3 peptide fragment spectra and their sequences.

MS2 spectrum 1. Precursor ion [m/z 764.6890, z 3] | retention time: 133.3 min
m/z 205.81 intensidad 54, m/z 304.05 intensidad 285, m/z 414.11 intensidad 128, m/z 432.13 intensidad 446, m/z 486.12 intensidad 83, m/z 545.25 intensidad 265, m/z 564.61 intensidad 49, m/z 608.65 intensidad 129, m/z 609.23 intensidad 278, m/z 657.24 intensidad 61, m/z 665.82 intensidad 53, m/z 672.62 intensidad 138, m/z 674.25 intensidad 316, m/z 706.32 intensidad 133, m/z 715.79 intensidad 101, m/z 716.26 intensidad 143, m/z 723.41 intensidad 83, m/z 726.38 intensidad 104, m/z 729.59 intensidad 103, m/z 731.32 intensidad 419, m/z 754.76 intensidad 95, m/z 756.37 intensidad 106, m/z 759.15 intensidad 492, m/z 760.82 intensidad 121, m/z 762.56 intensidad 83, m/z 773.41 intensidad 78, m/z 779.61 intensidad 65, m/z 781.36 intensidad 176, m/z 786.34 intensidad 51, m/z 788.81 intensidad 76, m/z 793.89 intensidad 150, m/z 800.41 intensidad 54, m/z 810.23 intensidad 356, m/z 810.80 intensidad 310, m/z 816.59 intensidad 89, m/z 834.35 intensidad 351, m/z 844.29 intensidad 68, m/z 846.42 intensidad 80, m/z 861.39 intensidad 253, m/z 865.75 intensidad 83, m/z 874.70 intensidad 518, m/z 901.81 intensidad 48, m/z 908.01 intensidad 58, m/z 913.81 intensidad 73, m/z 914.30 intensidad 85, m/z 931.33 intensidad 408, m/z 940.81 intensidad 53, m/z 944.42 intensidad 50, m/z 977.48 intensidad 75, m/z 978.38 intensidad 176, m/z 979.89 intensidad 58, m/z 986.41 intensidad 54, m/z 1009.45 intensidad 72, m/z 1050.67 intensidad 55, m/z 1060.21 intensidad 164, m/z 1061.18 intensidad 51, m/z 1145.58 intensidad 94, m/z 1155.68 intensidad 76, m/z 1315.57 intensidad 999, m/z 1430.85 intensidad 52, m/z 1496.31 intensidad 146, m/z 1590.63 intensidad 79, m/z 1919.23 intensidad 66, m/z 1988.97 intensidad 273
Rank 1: MPSAVGYQPTLAVDMGELQER (confidence 99%)
Error: -20.7 ppm
Precursor neutral mass: 2291.045 Da
Marked peaks: 304.05: y2, 414.11: y3-H2O, 432.13: y3, 486.12: b5, 545.25: y4, 609.23: b12^2+, 657.24: y5-NH3, 674.25: y5, 706.32: b7, 716.26: b14^2+, 729.59: y13^2+, 731.32: y6, 781.36: b15^2+, 793.89: y14^2+, 810.23: b16^2+, 834.35: b8, 844.29: y7-H2O, 874.70: b17^2+, 914.30: b9-NH3, 931.33: b9, 944.42: y17-H2O^2+, 977.48: y8, 979.89: y18-H2O^2+, 1050.67: b20-H2O^2+, 1145.58: b11, 1315.57: b13, 1988.97: b19

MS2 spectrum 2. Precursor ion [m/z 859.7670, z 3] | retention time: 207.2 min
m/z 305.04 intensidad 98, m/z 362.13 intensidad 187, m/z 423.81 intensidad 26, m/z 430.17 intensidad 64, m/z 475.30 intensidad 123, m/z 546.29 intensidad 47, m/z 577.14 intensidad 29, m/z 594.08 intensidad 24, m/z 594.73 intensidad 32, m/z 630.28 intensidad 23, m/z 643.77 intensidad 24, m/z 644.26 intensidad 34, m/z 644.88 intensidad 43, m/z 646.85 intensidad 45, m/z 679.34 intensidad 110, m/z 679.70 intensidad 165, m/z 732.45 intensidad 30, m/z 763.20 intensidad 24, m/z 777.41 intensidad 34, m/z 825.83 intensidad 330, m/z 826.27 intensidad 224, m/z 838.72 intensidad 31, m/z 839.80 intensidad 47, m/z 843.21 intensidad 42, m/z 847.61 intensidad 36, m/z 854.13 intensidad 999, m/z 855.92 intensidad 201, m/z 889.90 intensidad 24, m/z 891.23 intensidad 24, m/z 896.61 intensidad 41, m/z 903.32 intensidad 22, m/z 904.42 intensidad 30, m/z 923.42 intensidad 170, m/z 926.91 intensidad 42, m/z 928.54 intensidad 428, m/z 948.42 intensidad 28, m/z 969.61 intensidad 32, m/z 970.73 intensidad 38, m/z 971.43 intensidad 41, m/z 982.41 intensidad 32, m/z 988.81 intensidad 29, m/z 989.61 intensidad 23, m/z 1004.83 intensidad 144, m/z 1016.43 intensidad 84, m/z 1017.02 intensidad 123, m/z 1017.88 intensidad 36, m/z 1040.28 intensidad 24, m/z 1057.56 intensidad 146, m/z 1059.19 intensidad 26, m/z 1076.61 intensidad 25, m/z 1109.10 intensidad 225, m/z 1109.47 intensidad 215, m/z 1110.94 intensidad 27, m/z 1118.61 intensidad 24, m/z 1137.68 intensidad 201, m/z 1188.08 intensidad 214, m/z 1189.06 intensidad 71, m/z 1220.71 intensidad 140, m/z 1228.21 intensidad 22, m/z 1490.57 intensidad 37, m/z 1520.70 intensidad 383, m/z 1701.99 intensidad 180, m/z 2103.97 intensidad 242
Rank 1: GFGLDELKDLVVAYEPVWAIGTGK (confidence 90%)
Error: -28.5 ppm
Precursor neutral mass: 2576.279 Da
Marked peaks: 305.04: y3, 362.13: y4, 475.30: y5, 546.29: y6, 643.77: b12^2+, 679.70: b13^2+, 825.83: b15^2+, 854.13: p-H2O^3+, 923.42: y17^2+ or b17^2+, 928.54: y9, 1017.02: b18^2+, 1057.56: y10, 1188.08: b22^2+, 1220.71: y11, 1520.70: b14

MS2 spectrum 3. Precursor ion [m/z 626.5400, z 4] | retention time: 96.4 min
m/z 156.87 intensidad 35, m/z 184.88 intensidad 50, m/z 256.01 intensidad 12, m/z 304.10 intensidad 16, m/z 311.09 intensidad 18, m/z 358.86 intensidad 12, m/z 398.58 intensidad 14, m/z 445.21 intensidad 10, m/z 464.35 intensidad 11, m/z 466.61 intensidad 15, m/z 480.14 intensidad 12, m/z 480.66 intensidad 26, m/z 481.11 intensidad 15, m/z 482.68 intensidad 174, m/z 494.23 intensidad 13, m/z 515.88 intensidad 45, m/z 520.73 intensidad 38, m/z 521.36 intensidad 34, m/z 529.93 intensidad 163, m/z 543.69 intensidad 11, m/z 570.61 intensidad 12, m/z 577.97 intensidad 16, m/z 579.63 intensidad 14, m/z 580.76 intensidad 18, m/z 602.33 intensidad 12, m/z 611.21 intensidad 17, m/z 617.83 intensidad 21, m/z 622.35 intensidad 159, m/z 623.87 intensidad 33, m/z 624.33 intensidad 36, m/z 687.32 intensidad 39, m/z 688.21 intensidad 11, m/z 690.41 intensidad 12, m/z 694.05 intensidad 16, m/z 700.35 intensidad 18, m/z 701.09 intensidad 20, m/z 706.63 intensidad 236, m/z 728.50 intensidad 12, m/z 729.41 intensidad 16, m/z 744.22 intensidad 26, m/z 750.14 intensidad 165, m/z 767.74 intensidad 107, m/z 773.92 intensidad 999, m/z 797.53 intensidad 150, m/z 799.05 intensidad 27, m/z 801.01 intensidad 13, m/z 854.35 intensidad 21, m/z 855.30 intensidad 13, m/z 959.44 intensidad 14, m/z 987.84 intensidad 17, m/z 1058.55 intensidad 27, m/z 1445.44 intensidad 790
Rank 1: LAAMGGHGTYVPFDEIDKAPEER (confidence 99%)
Error: -21.6 ppm
Precursor neutral mass: 2502.131 Da
Marked peaks: 184.88: b2, 482.68: y12^3+, 520.73: b11-H2O^2+, 529.93: y4 or b11^2+, 687.32: y18^3+, 706.63: y19^3+, 750.14: y20^3+, 767.74: y21-H2O^3+, 773.92: b15^2+, 797.53: y22^3+, 854.35: y14^2+, 1445.44: y12

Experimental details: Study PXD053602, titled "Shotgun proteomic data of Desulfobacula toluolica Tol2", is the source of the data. organism=Desulfobacula toluolica Tol2. The sample: strain: Tol2; material: cells. The sample was digested using trypsin. Source instrument: Bruker Daltonics amaZon series. Fragments were measured at unit resolution, so match them within 0.5 m/z.